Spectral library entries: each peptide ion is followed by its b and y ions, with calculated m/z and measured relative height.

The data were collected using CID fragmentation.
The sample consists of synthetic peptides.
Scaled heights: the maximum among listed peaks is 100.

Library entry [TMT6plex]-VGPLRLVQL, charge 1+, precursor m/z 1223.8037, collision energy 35
386.260: 7 b2
483.313: 2 b3
596.397: 20 b4
628.414: 6 y5
741.498: 2 y6
752.498: 52 b5
838.551: 19 y7
865.582: 15 b6
895.572: 28 y8
964.651: 46 b7
1092.709: 100 b8

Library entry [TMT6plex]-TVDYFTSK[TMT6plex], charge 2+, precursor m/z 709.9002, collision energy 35
331.218: 10 b1
376.276: 10 y1
430.286: 9 b2
463.308: 9 y2
544.795: 4 y7++
545.313: 100 b3
564.355: 19 y3
855.445: 14 b5
874.487: 88 y5
956.493: 5 b6
989.514: 21 y6
1043.525: 4 b7
1088.583: 13 y7

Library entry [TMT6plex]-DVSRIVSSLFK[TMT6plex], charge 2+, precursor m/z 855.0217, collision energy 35
345.197: 3 b1
376.276: 7 y1
444.266: 1 b2
523.344: 6 y2
593.853: 1 b9++
633.393: 2 y9++
636.428: 3 y3
667.388: 3 b10++
682.927: 100 y10++
687.399: 5 b4
723.460: 4 y4
800.483: 6 b5
810.492: 10 y5
899.551: 3 b6
909.561: 4 y6
986.583: 1 b7
1022.645: 6 y7
1073.615: 1 b8
1186.699: 3 b9
1265.778: 1 y9
1333.768: 5 b10
1364.846: 2 y10

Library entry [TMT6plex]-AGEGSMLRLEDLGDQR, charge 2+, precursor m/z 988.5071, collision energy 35
301.207: 1 b1
303.178: 31 y2
358.229: 2 b2
473.235: 2 y8++
475.226: 2 y4
487.271: 7 b3
544.293: 1 b4
572.821: 3 b9++
588.310: 68 y5
631.325: 1 b5
637.342: 1 b10++
673.348: 2 y11++
694.856: 6 b11++
703.337: 11 y6
716.864: 1 y12++
745.375: 8 y13++
751.398: 1 b12++
762.365: 2 b6
809.896: 1 y14++
832.380: 4 y7
837.422: 18 b14++
838.407: 3 y15++
875.449: 4 b7
901.451: 10 b15++
945.464: 12 y8
1031.551: 4 b8
1101.565: 1 y9
1144.635: 2 b9
1273.677: 13 b10
1388.704: 100 b11
1489.743: 5 y13
1501.788: 2 b12
1558.810: 2 b13
1673.837: 94 b14
1801.895: 3 b15

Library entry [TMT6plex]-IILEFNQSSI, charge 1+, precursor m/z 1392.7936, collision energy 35
456.338: 19 b2
548.267: 1 y5
569.422: 25 b3
695.336: 2 y6
698.465: 85 b4
845.533: 47 b5
937.463: 3 y8
959.576: 59 b6
1050.547: 4 y9
1087.635: 100 b7
1174.667: 70 b8
1261.699: 52 b9

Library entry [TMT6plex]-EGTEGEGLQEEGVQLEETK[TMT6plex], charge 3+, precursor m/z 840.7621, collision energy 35
359.213: 4 b1
376.276: 69 y1
416.234: 4 b2
477.323: 56 y2
488.779: 13 y6++
517.282: 9 b3
538.313: 4 y7++
566.824: 2 y8++
606.366: 62 y3
631.346: 9 y9++
646.325: 20 b4
695.867: 16 y10++
703.346: 7 b5
735.409: 100 y4
759.896: 18 y11++
816.438: 9 y12++
832.389: 29 b6
848.493: 33 y5
889.410: 13 b7
937.981: 2 y15++
976.551: 38 y6
1002.494: 47 b8
1075.620: 7 y7
1081.537: 4 y18++
1130.553: 38 b9
1132.641: 16 y8
1259.595: 16 b10
1261.684: 7 y9
1388.638: 22 b11
1390.726: 9 y10
1445.659: 9 b12
1544.728: 36 b13
1672.786: 9 b14
1785.870: 2 b15

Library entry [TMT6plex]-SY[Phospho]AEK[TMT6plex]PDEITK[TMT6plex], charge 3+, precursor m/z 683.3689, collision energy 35
317.202: 2 b1
376.276: 9 y1
466.269: 2 y6++
477.323: 16 y2
559.288: 72 b5++
560.232: 35 b2
590.407: 15 y3
607.815: 4 b6++
631.269: 16 b3
644.897: 35 y7++
665.328: 100 b7++
709.419: 3 y8++
719.450: 78 y4
729.850: 14 b8++
744.937: 6 y9++
760.312: 18 b4
786.392: 12 b9++
834.477: 4 y5
836.915: 2 b10++
866.452: 5 y10++
931.530: 54 y6
1117.569: 2 b5
1329.649: 1 b7